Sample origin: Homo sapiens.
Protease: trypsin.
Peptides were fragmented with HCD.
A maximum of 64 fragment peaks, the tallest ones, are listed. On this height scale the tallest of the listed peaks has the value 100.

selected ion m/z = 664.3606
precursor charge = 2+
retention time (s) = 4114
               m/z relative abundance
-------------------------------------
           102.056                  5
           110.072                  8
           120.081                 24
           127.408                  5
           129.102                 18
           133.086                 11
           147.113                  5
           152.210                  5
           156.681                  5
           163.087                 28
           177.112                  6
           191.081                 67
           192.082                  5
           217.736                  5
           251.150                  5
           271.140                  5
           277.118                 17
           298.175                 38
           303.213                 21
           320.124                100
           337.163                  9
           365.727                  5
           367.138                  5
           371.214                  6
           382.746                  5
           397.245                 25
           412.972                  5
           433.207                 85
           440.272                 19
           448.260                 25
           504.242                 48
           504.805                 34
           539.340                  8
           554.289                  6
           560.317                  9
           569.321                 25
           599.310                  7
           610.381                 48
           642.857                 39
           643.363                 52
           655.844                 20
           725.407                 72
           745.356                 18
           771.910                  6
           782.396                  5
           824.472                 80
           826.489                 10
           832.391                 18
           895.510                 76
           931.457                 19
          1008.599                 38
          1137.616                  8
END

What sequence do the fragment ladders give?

The 2+ precursor at m/z 664.3606 corresponds to a neutral mass of 1326.707 Da.

Take water plus a proton (19.018) as the start and read the y series from the C-terminus:
y1 147.113: +128.095 = K
y2 303.213: +156.100 = R
y3 440.272: +137.059 = H
y4 539.340: +99.068 = V
y5 610.381: +71.041 = A
y6 725.407: +115.026 = D
y7 824.472: +99.065 = V
y8 895.510: +71.038 = A
y9 1008.599: +113.089 = L/I
What remains between the final y ion and the whole peptide (MH+)? 319.11 = a gap, left open

From a start of one proton (1.007), the b ions read from the N-terminal end:
b1 191.081: +190.074 = F with the terminal +43.01
b2 320.124: +129.043 = E
b3 433.207: +113.083 = L/I
b4 504.242: +71.035 = A

The peptide assignment is [Carbamyl]-FELAVDAVHRK, for which the calculated mass is 1326.704 Da. The steps do not tell L from I, so the letters chosen there are not shown by the ladders.

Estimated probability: 99%
Interpreted peaks:
m/z 102.056: Imm-E
m/z 110.072: Imm-H
m/z 120.081: Imm-F
m/z 129.102: y1-H2O
m/z 147.113: y1
m/z 163.087: a1
m/z 191.081: b1
m/z 303.213: y2
m/z 320.124: b2
m/z 433.207: b3
m/z 440.272: y3
m/z 448.260: y8++
m/z 504.242: b4
m/z 504.805: y9++
m/z 539.340: y4
m/z 560.317: y10-H2O++
m/z 569.321: y10++
m/z 610.381: y5
m/z 655.844: precursor-NH3++
m/z 725.407: y6
m/z 824.472: y7
m/z 895.510: y8
m/z 1008.599: y9